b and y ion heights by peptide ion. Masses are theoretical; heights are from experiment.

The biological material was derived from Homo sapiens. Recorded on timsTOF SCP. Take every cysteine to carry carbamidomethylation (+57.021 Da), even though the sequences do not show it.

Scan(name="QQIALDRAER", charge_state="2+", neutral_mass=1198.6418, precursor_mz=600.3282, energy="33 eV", mz_values=[943.532, 896.495, 646.327, 531.300, 441.246, 375.199, 370.208], intensity_values=[76, 100, 77, 90, 90, 37, 8], ion=["y8", "b8", "y5", "y4", "b4", "y3", "b3"])

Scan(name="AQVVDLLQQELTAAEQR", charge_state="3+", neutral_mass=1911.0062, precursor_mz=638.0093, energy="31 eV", mz_values=[1045.527, 995.552, 917.469, 788.426, 739.435, 675.342, 574.294, 503.257, 432.220, 398.240, 394.717, 303.178], intensity_values=[56, 16, 59, 77, 48, 100, 74, 31, 59, 60, 86, 51], ion=["y9", "b9", "y8", "y7", "b7", "y6", "y5", "y4", "y3", "b4", "y7++", "y2"])

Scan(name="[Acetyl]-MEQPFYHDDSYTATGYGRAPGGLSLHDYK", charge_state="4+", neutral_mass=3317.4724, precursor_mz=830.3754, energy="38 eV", mz_values=[1157.595, 1115.032, 1086.558, 1057.519, 932.484, 881.947, 846.429, 795.905, 778.804, 767.394, 762.378, 685.862, 675.346, 657.352, 528.212, 488.205, 310.176, 303.101], intensity_values=[29, 37, 31, 42, 60, 58, 64, 100, 58, 63, 68, 87, 51, 73, 55, 39, 51, 40], ion=["y11", "y21++", "y10", "y20++", "y8", "y17++", "y16++", "y15++", "b12++", "y14++", "y6", "y13++", "y5", "y12++", "b4", "b7++", "y2", "b2"])

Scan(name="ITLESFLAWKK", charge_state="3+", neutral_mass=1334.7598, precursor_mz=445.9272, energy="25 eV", mz_values=[1121.635, 1008.551, 879.509, 792.477, 691.366, 645.408, 611.845, 561.321, 532.324, 461.287], intensity_values=[7, 26, 68, 41, 61, 46, 97, 100, 71, 90], ion=["y9", "y8", "y7", "y6", "b6", "y5", "y10++", "y9++", "y4", "y3"])

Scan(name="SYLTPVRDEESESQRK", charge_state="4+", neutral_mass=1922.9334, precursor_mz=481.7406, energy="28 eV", mz_values=[863.422, 780.884, 734.379, 730.360, 681.834, 647.347, 632.300, 595.788, 518.305, 432.215, 431.272, 367.693, 251.103], intensity_values=[29, 45, 31, 100, 45, 26, 43, 42, 24, 23, 33, 65, 62], ion=["y7", "y13++", "y6", "y12++", "y11++", "y5", "y10++", "b10++", "y4", "y7++", "y3", "y6++", "b2"])

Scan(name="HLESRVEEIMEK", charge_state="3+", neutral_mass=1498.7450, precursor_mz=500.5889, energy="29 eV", mz_values=[1093.564, 980.480, 778.365, 681.850, 649.323, 625.308, 612.806, 547.285, 520.280, 490.743, 407.196, 251.150], intensity_values=[64, 49, 27, 60, 67, 76, 66, 71, 37, 100, 50, 54], ion=["b9", "b8", "y6", "y11++", "y5", "y10++", "b10++", "b9++", "y4", "b8++", "y3", "b2"])

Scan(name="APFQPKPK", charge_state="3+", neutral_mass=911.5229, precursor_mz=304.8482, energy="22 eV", mz_values=[744.440, 597.372, 469.313, 372.261, 316.166, 244.166], intensity_values=[71, 41, 100, 24, 68, 59], ion=["y6", "y5", "y4", "y3", "b3", "y2"])

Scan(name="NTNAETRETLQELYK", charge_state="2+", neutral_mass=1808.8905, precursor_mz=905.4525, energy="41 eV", mz_values=[1023.536, 552.303, 423.260, 401.178, 330.141, 310.176], intensity_values=[22, 48, 33, 30, 32, 100], ion=["y8", "y4", "y3", "b4", "b3", "y2"])

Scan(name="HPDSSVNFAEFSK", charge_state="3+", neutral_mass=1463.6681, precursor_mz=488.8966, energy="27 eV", mz_values=[737.321, 623.278, 581.293, 510.256, 235.119], intensity_values=[35, 39, 55, 70, 100], ion=["b7", "b6", "y5", "y4", "b2"])

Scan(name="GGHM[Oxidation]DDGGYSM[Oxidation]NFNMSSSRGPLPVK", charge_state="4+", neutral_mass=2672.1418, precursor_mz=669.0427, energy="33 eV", mz_values=[1165.965, 906.305, 884.429, 767.396, 743.241, 710.374, 629.198, 514.298, 343.234], intensity_values=[72, 85, 99, 100, 44, 81, 9, 85, 56], ion=["b22++", "b9", "y16++", "y14++", "b8", "y13++", "b6", "y10++", "y3"])

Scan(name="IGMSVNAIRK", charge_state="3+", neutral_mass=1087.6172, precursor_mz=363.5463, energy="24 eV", mz_values=[787.478, 700.446, 602.297, 601.378, 488.274, 487.335, 459.763, 416.298, 394.243, 389.185], intensity_values=[73, 36, 40, 61, 34, 71, 100, 69, 76, 41], ion=["y7", "y6", "b6", "y5", "y9++", "y4", "y8++", "y3", "y7++", "b4"])

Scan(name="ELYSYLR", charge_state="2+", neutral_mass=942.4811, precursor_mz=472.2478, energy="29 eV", mz_values=[814.446, 701.362, 538.298, 451.266, 288.203], intensity_values=[55, 81, 100, 72, 68], ion=["y6", "y5", "y4", "y3", "y2"])

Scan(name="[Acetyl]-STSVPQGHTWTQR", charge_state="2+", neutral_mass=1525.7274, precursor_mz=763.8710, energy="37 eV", mz_values=[1110.544, 836.390, 828.411, 699.331, 691.352, 417.198, 404.225, 318.130], intensity_values=[83, 42, 47, 90, 34, 50, 100, 71], ion=["y9", "b8", "y6", "b7", "y5", "b4", "y3", "b3"])

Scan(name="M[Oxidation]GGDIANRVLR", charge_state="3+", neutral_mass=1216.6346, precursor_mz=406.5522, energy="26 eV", mz_values=[657.415, 543.373, 535.807, 507.296, 478.785, 421.272, 387.271, 364.730, 329.211], intensity_values=[35, 58, 81, 59, 64, 69, 61, 100, 71], ion=["y5", "y4", "y10++", "y9++", "y8++", "y7++", "y3", "y6++", "y5++"])